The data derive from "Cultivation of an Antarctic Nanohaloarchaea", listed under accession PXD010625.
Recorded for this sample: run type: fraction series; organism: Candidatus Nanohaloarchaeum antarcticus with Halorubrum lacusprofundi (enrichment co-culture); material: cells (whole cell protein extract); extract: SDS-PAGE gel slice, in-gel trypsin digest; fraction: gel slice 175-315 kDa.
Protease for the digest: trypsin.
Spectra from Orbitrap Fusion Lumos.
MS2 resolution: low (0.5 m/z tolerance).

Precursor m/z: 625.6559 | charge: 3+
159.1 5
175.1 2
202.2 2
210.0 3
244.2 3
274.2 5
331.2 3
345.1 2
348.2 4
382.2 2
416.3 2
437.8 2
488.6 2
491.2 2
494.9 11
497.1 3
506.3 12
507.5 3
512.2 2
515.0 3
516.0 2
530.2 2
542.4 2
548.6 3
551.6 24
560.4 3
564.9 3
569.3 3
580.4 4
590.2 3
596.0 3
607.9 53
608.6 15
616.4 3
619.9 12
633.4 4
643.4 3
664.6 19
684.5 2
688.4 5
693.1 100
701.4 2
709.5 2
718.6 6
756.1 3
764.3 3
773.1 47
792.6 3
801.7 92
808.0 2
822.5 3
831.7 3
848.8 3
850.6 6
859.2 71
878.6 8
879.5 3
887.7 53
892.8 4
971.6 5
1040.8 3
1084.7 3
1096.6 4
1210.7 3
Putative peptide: TGDGC(cam)GLLLNRPDAFLR
Confidence: 99%
PTMs: carbamidomethylation on C5
Elemental formula: C80H131N25O25S
Calculated monoisotopic mass: 1873.9469 Da
Matched intensity: 80%
Backbone bonds with an ion: 11 of 16
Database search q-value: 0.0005
What each peak is: y4 = 506.3 | y6 = 718.6 | y8²⁺ = 494.9 | y9²⁺ = 551.6 | y10²⁺ = 607.9 | y11²⁺ = 664.6 | y12²⁺ = 693.1 | y13²⁺ = 773.1 | y14²⁺ = 801.7 | y15²⁺ = 859.2 | y16²⁺ = 887.7 | b2 = 159.1 | b3 = 274.2 | b4 = 331.2 | b5 = 491.2 | y6-NH3 = 701.4 | y8-NH3 = 971.6 | y9-NH3 = 1084.7 | y16-H2O²⁺ = 878.6 | b7-H2O = 643.4 | prec-H2O³⁺ = 619.9 | y4+i = 507.5